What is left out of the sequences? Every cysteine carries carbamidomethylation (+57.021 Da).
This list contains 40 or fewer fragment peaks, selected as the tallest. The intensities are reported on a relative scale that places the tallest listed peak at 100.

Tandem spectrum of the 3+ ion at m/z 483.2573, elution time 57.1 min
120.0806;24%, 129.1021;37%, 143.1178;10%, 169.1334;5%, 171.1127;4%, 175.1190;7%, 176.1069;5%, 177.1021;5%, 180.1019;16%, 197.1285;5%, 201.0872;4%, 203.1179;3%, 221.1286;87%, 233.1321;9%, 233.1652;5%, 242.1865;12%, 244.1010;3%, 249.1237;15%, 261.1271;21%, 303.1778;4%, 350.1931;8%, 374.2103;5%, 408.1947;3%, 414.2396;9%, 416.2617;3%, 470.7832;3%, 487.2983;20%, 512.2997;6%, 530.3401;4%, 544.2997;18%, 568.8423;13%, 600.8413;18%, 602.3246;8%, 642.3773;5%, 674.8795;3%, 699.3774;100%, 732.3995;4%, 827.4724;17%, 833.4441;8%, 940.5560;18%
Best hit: GLAELMTSDGIGKR
Conf.: 0.90
Mods: none | Formula: C60H106N18O21S | Calculated mass: 1446.7501 Da | Matched intensity: 7% | Protein: Succinyl-CoA synthetase subunit beta (GQ588_06370, A0A857DJE4) | Species: Dehalobacter restrictus | Precursor neutral mass: 1446.750 Da
Assignments: 143.12 (a(2)) | 171.11 (b(2)) | 175.12 (y(1)) | 530.34 (y(5)) | 732.40 (y(7)) | 833.44 (y(8))
Likely also present: TFLM(ox)LKPDAIQR, charge 3, m/z 483.60; its peaks: 249.12 (b(2)) | 303.18 (y(2)) | 416.26 (y(3)) | 487.30 (y(4)) | 602.32 (y(5)) | 699.38 (y(6)) | 827.47 (y(7)) | 940.56 (y(8))

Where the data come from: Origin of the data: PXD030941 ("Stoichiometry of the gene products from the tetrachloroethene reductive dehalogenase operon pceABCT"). The sample was taken from Dehalobacter restrictus. The digesting enzyme was trypsin. Precursors were fragmented using HCD; instrument: Orbitrap Exploris 480.